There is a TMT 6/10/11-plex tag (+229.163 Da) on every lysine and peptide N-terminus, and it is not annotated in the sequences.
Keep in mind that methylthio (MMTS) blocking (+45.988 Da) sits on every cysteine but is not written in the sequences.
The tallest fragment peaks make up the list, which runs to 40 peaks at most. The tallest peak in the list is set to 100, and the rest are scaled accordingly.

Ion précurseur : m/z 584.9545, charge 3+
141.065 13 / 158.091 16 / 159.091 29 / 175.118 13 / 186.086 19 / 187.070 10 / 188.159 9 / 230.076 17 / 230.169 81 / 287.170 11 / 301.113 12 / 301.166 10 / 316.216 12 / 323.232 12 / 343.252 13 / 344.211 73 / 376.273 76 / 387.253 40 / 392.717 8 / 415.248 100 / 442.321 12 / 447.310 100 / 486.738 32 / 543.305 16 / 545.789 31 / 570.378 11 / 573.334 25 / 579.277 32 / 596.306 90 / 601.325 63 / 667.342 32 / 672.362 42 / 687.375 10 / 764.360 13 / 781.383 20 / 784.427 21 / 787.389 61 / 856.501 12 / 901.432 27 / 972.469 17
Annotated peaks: {"b2": 415.248, "y2": 447.310, "y3": 596.306, "intact tag": 230.169, "y1": 376.273, "b1": 344.211, "b3": 601.325, "b5": 787.389, "b4": 672.362, "a2": 387.253, "precursor-NH3^3+": 579.277, "y4": 667.342, "immonium W": 159.091, "b6": 901.432, "a3": 573.334, "y5": 781.383, "int. NA": 186.086, "int. DN": 230.076, "b7": 972.469, "int. NA-CO": 158.091, "y5-NH3": 764.360, "a1": 316.216, "int. ADN": 301.113, "int. AD": 187.070}
Top hit: NAWADNANACAK, probability 99%
PTMs: only the fixed ones; Formula: C68[13C]8H119N19[15N]2O22S2; Intensity explained: 81%; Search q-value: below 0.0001; Order not shown by the fragments: none
Likely interfering peptide: LVQSQALPPSSLQR [z=3] - y1 175.118, b2 442.321, b3 570.378, y6 687.375, y7 784.427, b6 856.501

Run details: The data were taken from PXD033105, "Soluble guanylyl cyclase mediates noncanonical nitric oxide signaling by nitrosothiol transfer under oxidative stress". Organisms in this study: Mus musculus and Rattus norvegicus. Enzyme: trypsin. The mass spectrometer was Q Exactive HF.